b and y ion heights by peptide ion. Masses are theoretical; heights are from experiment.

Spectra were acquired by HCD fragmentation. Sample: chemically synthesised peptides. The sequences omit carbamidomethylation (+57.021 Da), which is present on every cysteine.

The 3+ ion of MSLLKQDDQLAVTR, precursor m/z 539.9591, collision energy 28
1173.62: 30 y10
1059.51: 140 b9
1045.53: 100 y9
931.46: 90 b8
917.47: 60 y8
816.43: 20 b7
802.44: 40 y7
743.91: 610 y13^2
701.40: 60 b6
700.40: 320 y12^2
687.41: 110 y6
643.86: 260 y11^2
587.31: 330 y10^2
586.80: 30 b10^2
559.36: 400 y5
530.26: 120 b9^2
466.23: 60 b8^2
446.27: 1000 y4
445.25: 50 b4
375.24: 330 y3
332.16: 90 b3
280.18: 30 y5^2
276.17: 110 y2
223.64: 10 y4^2
219.08: 210 b2
175.12: 50 y1

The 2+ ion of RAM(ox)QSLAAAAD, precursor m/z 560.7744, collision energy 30
916.47: 610 b9
845.43: 930 b8
774.39: 1000 b7
703.36: 530 b6
590.27: 100 b5
503.24: 130 b4
458.74: 150 b9^2
423.22: 680 b8^2
418.19: 70 y5
387.70: 650 b7^2
352.18: 140 b6^2
347.16: 120 y4
295.64: 60 b5^2
276.12: 240 y3
228.15: 30 b2
205.08: 980 y2

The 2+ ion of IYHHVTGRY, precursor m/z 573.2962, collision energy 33
869.44: 220 y7
732.38: 1000 y6
650.34: 30 b5
595.32: 470 y5
551.27: 70 b4
516.75: 140 y8^2
496.25: 260 y4
482.76: 50 b8^2
435.22: 670 y7^2
414.21: 360 b3
395.20: 60 y3
366.69: 380 y6^2
277.15: 30 b2
182.08: 50 y1

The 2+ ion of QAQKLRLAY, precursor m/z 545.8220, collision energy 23
891.54: 750 y7
763.48: 500 y6
635.39: 750 y5
522.30: 500 y4
481.79: 500 y8^2
455.29: 1000 b8^2
446.27: 1000 y7^2
200.10: 250 b2
182.08: 1000 y1

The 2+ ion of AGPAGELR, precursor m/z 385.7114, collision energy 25
699.38: 20 y7
642.36: 80 y6
545.30: 250 y5
474.27: 290 y4
417.25: 20 y3
350.19: 130 y7^2
321.68: 1000 y6^2
297.16: 20 b4
288.20: 30 y2
226.12: 80 b3
175.12: 20 y1
129.07: 30 b2

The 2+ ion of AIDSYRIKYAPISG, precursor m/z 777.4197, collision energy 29
1369.71: 120 y12
1181.63: 1000 b10
1110.59: 280 b9
947.53: 240 b8
819.44: 120 b7
739.90: 160 b13^2
735.40: 40 y7
706.35: 120 b6
696.39: 400 b12^2
685.36: 80 y12^2
639.85: 200 b11^2
627.85: 200 y11^2
591.32: 120 b10^2
444.25: 200 y5
373.21: 760 y4
300.16: 80 b3
276.16: 40 y3
185.13: 240 b2
163.07: 40 y2

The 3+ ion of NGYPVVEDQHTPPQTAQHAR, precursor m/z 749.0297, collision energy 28
1106.57: 32 y10
1005.52: 159 y9
955.98: 1000 y17^2
908.47: 32 y8
907.45: 63 y16^2
857.92: 95 y15^2
808.38: 48 y14^2
743.86: 32 y13^2
686.35: 32 y12^2
683.36: 16 y6
503.26: 95 y9^2
335.14: 349 b3
172.07: 111 b2

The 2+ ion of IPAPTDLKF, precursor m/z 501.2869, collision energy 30
888.48: 310 y8
836.49: 40 b8
791.43: 320 y7
720.39: 770 y6
708.39: 80 b7
623.34: 50 y5
595.31: 280 b6
522.29: 30 y4
444.74: 1000 y8^2
407.27: 200 y3
396.22: 60 y7^2
360.70: 400 y6^2
294.18: 140 y2
282.18: 130 b3
211.14: 250 b2
166.09: 120 y1